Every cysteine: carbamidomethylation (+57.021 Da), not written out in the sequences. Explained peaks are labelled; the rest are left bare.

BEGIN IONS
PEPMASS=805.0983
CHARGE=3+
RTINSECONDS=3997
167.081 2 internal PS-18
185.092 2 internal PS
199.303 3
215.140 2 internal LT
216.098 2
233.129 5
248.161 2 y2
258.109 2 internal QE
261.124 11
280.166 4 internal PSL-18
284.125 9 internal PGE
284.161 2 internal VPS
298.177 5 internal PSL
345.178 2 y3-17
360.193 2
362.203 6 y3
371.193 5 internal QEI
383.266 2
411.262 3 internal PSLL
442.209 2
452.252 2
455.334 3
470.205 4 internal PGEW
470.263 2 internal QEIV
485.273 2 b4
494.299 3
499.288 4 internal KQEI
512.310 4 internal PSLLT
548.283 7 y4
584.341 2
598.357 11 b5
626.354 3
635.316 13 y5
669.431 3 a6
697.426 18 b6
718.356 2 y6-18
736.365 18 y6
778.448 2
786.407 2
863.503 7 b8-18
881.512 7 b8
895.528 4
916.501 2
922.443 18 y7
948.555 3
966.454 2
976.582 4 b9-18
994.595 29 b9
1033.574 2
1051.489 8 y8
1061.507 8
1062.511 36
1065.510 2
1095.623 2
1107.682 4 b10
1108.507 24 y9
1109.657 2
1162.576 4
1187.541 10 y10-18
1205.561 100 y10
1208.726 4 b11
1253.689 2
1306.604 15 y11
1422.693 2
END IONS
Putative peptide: VKQEIVPSLLTPGEWTSWNTK (0.99)
Chemical formula: C111H173N27O33
Error: +1.7 ppm
Matched intensity: 76%
Bond coverage: 15 of 20
Source protein: Transcription elongation factor GreA (greA, A0A0B7GV08)
Precursor neutral mass: 2412.273 Da
Looks chimeric with: TNAAGTFGIGNVFTLK [z=2] - b2 216.098; y7 778.448; y9 948.555; y10 1095.623; y12 1253.689

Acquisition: Recorded for this sample: organism: Treponema phagedenis; material: cell pellet. Digest: trypsin. For these measurements the instrument was Q Exactive.